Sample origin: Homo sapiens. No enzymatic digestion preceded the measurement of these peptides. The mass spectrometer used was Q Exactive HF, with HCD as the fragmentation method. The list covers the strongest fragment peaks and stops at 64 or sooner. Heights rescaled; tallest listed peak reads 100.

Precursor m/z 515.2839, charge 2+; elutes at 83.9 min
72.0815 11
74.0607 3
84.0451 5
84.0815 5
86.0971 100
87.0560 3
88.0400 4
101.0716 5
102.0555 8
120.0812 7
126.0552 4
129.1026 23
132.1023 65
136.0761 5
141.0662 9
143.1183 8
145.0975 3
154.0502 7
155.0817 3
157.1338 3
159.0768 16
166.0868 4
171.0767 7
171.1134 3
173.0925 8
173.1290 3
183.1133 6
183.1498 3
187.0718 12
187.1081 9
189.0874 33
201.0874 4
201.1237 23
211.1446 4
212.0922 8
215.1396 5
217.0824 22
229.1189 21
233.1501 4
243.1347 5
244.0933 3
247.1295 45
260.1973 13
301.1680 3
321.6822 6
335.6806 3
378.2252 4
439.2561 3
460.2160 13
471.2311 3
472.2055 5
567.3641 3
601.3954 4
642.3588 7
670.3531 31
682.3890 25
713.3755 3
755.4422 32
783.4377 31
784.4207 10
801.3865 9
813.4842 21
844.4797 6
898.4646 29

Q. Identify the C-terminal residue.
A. It is leucine or isoleucine (L/I).

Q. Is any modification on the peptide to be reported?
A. No.

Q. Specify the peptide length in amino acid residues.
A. Its length is 9 residues.

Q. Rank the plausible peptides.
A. SESRPLIDL (confident)

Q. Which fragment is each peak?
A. Imm-L/I at 86.0971, y1 at 132.1023, y2 at 247.1295, a2 at 189.0874, a7 at 755.4422, b6 at 670.3531, b7 at 783.4377, b8 at 898.4646, b2 at 217.0824, y7 at 813.4842, y2-H2O at 229.1189, b4 at 460.2160, Imm-E at 102.0555, a6 at 642.3588, Imm-E-H2O at 84.0451, internal PL at 211.1446, Imm-D at 88.0400, internal PLID at 439.2561, internal PL-CO at 183.1498, b6++ at 335.6806

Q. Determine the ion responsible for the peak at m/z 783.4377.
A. m/z 783.4377 is due to b7, that is, the first 7 residues (SESRPLI), charge 1+.

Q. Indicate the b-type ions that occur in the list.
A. b2, b4, b6, b7 and b8.

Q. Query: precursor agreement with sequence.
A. Referenced to the computed m/z of 515.2824, the error is +2.9 ppm.